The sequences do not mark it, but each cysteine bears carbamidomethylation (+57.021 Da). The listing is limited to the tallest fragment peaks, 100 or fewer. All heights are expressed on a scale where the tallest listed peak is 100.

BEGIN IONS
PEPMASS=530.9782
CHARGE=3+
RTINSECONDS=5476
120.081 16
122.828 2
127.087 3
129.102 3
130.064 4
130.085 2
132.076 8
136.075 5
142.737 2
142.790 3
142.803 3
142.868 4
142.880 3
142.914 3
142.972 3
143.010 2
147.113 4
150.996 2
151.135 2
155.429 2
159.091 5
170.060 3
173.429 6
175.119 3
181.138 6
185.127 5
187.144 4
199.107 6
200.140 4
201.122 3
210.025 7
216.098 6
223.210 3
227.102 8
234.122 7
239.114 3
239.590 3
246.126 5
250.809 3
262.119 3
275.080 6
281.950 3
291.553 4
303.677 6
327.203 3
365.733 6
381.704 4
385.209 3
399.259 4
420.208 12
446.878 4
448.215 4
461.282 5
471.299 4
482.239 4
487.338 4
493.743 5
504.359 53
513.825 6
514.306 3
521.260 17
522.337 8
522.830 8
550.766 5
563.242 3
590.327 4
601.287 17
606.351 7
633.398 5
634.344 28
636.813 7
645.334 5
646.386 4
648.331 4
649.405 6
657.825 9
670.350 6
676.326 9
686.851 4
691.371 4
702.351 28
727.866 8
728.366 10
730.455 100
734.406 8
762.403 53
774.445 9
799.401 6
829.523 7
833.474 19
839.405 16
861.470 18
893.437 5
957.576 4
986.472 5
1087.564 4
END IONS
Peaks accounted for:
730.455	y6
762.403	b6
504.359	y4
634.344	b5
833.474	a7
861.470	b7
521.260	b4
420.208	b3
227.102	internal PE
734.406	a6
606.351	a5
829.523	y7
365.733	y6++
199.107	internal PE-CO
181.138	y1
633.398	y5
487.338	y4-NH3
957.576	y8
1087.564	b9
381.704	b6++
Sequence: R[+6.0201]PCTIQVPEPILR[+6.0201]
Confidence in the match: secure, 99%
PTMs: a heavy SILAC label on R1 and a heavy SILAC label on R13
Monoisotopic mass: 1589.9114 Da
Bond coverage: 8 of 12
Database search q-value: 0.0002
Protein match: ATP-dependent RNA helicase DHX30 (DHX30, Q7L2E3)
Neutral mass: 1589.913 Da
Order taken from the database: R1-C3, P10-L12

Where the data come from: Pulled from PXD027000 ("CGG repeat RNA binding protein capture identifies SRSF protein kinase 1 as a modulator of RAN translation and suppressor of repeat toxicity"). In terms of species, the sample is from Homo sapiens. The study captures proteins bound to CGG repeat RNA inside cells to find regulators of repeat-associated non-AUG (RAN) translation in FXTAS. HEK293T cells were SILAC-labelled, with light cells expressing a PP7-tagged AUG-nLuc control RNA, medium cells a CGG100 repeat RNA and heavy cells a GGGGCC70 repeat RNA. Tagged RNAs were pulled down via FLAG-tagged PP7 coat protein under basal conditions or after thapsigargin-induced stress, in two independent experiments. Sample details: strain: HEK293T; material: cells; extract: FLAG pull-down of PP7-tagged RNA. The digesting enzyme was trypsin. The peptide ions were fragmented by HCD; the mass spectrometer was Orbitrap Fusion.